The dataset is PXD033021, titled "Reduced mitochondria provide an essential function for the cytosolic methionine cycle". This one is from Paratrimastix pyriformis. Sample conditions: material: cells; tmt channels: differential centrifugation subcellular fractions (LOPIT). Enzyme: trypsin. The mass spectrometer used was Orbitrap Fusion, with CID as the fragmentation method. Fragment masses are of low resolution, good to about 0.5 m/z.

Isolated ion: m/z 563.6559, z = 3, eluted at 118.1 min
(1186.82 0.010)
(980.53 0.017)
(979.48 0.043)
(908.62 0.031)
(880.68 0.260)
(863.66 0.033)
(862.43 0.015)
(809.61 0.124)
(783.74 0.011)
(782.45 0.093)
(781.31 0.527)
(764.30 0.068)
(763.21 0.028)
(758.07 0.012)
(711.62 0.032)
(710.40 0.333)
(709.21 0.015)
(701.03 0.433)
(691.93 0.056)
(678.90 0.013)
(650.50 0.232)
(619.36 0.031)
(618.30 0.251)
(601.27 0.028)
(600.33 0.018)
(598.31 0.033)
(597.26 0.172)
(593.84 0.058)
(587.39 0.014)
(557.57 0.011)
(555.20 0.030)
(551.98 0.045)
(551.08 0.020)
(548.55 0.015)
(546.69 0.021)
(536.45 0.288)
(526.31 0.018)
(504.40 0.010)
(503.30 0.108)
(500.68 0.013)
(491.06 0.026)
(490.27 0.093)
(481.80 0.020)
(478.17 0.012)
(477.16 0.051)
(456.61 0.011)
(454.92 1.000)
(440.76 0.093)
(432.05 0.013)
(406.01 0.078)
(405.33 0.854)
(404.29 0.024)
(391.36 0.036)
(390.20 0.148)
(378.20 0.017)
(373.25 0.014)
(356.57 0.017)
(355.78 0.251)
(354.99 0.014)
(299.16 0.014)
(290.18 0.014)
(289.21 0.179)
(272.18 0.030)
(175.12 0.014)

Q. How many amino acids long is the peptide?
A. Number of residues: 14.

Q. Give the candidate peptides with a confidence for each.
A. [+229.1629]-GAPAAIVVYDITNR (confidence 99%)

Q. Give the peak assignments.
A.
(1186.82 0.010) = ?
(980.53 0.017) = y8 M+1
(979.48 0.043) = y8
(908.62 0.031) = b8
(880.68 0.260) = y7
(863.66 0.033) = ?
(862.43 0.015) = ?
(809.61 0.124) = b7
(783.74 0.011) = ?
(782.45 0.093) = y6 M+1
(781.31 0.527) = y6
(764.30 0.068) = y6-NH3
(763.21 0.028) = y6-H2O
(758.07 0.012) = ?
(711.62 0.032) = ?
(710.40 0.333) = b6
(709.21 0.015) = ?
(701.03 0.433) = b12++
(691.93 0.056) = b12-H2O++
(678.90 0.013) = ?
(650.50 0.232) = b11++
(619.36 0.031) = y5 M+1
(618.30 0.251) = y5
(601.27 0.028) = y5-NH3
(600.33 0.018) = ?
(598.31 0.033) = b5 M+1
(597.26 0.172) = b5
(593.84 0.058) = b10++
(587.39 0.014) = ?
(557.57 0.011) = ?
(555.20 0.030) = ?
(551.98 0.045) = ?
(551.08 0.020) = ?
(548.55 0.015) = ?
(546.69 0.021) = y9++
(536.45 0.288) = b9++
(526.31 0.018) = ?
(504.40 0.010) = y4 M+1
(503.30 0.108) = y4
(500.68 0.013) = ?
(491.06 0.026) = ?
(490.27 0.093) = y8++
(481.80 0.020) = ?
(478.17 0.012) = ?
(477.16 0.051) = ?
(456.61 0.011) = ?
(454.92 1.000) = b8++
(440.76 0.093) = y7++
(432.05 0.013) = ?
(406.01 0.078) = ?
(405.33 0.854) = b7++
(404.29 0.024) = ?
(391.36 0.036) = ?
(390.20 0.148) = y3
(378.20 0.017) = ?
(373.25 0.014) = ?
(356.57 0.017) = ?
(355.78 0.251) = b6++
(354.99 0.014) = ?
(299.16 0.014) = ?
(290.18 0.014) = ?
(289.21 0.179) = y2
(272.18 0.030) = y2-NH3
(175.12 0.014) = ?

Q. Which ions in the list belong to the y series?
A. y2, y3, y4, y5, y6, y7, y8 and y9.

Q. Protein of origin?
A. Ras-related protein Rab-5C (PAPYR_1535, A0ABQ8UWB4), residues 80 to 93.

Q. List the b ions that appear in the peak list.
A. b5, b6, b7, b8, b9, b10, b11 and b12.